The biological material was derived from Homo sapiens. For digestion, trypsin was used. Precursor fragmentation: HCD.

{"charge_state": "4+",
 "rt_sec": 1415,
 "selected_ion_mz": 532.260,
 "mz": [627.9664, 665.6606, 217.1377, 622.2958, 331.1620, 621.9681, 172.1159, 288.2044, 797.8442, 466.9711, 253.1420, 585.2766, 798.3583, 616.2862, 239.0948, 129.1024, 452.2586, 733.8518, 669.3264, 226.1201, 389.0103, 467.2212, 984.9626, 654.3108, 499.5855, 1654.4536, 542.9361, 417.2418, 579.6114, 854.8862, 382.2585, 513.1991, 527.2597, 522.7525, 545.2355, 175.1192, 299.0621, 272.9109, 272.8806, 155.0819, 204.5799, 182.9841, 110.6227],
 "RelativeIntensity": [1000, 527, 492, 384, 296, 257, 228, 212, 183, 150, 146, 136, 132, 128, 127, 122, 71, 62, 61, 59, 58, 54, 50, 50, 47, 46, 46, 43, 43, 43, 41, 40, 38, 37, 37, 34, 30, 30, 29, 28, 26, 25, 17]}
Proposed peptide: MIQQEHERQEREDELR [95%]
Modified residues: none; Elemental formula: C85H140N30O32S; Calculated monoisotopic mass: 2124.9971 Da; Bond coverage: 8 of 15; Order taken from the database: Q4-E5, H6-R11, E12-D13
Assignments:
| m/z | ion |
|---|---|
| 627.9664 | y14^3 |
| 665.6606 | y15^3 |
| 217.1377 | a2 |
| 331.1620 | y5^2 |
| 288.2044 | y2 |
| 585.2766 | y13^3 |
| 499.5855 | y11^3 |
| 417.2418 | y3 |
| 175.1192 | y1 |